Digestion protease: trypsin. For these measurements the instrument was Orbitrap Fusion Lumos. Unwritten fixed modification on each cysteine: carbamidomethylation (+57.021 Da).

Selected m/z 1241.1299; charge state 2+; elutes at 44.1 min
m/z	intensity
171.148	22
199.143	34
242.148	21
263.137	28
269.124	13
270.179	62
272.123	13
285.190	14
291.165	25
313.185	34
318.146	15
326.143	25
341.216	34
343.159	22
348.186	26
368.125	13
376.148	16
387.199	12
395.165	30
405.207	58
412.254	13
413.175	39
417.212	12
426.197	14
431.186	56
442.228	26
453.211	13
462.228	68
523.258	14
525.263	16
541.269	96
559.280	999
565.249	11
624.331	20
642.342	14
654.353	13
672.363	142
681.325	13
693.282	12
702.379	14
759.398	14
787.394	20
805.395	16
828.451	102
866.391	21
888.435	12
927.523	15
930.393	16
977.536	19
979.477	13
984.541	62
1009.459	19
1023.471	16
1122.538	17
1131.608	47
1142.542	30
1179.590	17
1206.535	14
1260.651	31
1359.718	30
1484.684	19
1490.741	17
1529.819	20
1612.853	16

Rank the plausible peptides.
VVAAAETYM[Oxidation]GLVEFGVGVIPGGGGSK 99%

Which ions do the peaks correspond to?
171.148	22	a2
199.143	34	b2
242.148	21	internal VAA
263.137	28	?
269.124	13	internal PGGG
270.179	62	b3
272.123	13	internal AAE
285.190	14	?
291.165	25	y3
313.185	34	internal VAAA
318.146	15	internal M[Oxidation]GL
326.143	25	internal PGGGG
341.216	34	b4
343.159	22	internal AAAE
348.186	26	y4
368.125	13	internal YM[Oxidation]G
376.148	16	?
387.199	12	y5-H2O
395.165	30	?
405.207	58	y5
412.254	13	b5
413.175	39	internal PGGGGS
417.212	12	internal M[Oxidation]GLV
426.197	14	?
431.186	56	?
442.228	26	?
453.211	13	?
462.228	68	y6
523.258	14	?
525.263	16	?
541.269	96	y7-H2O
559.280	999	y7
565.249	11	?
624.331	20	b7-H2O
642.342	14	b7
654.353	13	y8-H2O
672.363	142	y8
681.325	13	?
693.282	12	?
702.379	14	?
759.398	14	?
787.394	20	b8-H2O
805.395	16	?
828.451	102	y10
866.391	21	?
888.435	12	b9-CH4SO
927.523	15	y11
930.393	16	?
977.536	19	?
979.477	13	?
984.541	62	y12
1009.459	19	b10
1023.471	16	?
1122.538	17	b11
1131.608	47	y13
1142.542	30	?
1179.590	17	?
1206.535	14	?
1260.651	31	y14
1359.718	30	y15
1484.684	19	?
1490.741	17	b15-CH4SO
1529.819	20	y17
1612.853	16	y18-CH4SO

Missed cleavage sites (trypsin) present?
None present.

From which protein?
3-hydroxyacyl-CoA dehydrogenase, NAD-binding (Fjoh_4753, A5FAL7), residues 599 to 624.